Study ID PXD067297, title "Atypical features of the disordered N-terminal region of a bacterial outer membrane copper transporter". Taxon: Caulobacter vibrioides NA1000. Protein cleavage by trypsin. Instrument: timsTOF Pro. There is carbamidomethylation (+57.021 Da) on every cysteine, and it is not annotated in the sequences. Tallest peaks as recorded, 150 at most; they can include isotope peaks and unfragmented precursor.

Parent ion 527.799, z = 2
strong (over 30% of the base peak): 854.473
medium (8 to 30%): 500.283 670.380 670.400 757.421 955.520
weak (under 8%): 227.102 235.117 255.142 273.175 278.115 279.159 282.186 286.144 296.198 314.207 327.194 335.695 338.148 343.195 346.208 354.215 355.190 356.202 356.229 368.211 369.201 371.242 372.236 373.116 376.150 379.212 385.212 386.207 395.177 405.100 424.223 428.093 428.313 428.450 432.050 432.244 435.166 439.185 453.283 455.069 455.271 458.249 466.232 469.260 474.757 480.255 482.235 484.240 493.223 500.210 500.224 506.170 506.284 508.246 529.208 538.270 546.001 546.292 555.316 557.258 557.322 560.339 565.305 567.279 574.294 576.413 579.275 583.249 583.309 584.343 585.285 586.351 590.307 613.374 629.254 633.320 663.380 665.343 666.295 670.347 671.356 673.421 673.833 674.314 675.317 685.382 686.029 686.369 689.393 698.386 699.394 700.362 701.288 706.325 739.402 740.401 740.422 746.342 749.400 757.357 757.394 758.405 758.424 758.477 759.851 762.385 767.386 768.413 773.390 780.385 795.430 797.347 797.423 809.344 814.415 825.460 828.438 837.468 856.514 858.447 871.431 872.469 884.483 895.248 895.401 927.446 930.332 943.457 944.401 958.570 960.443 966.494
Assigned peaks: 854.473 y8+, 757.421 y7+, 955.520 y9+, 670.380 y6+, 500.283 y4+, 484.240 internal PSGLE, 758.424 y7+ 13C, 371.242 y3+, 613.374 y5+, 583.309 internal PSGLEV, 740.401 y7-NH3+, 379.212 y7++, 335.695 y6++, 469.260 y9-H2O++, 555.316 b6+, 255.142 y2-NH3+, 424.223 b5-H2O+, 354.215 y3-NH3+, 739.402 y7-H2O+, 385.212 b4+
Suggested sequence: VTPSGLEVPR, probability 99%
Mods: none | Theoretical neutral mass: 1053.5819 Da | Explained intensity: 61% | Protein: Cell division protein DipI (dipI, A0A0H3CDB6) | Location: 39-48 | Taxon: Caulobacter vibrioides | Precursor neutral mass: 1053.583 Da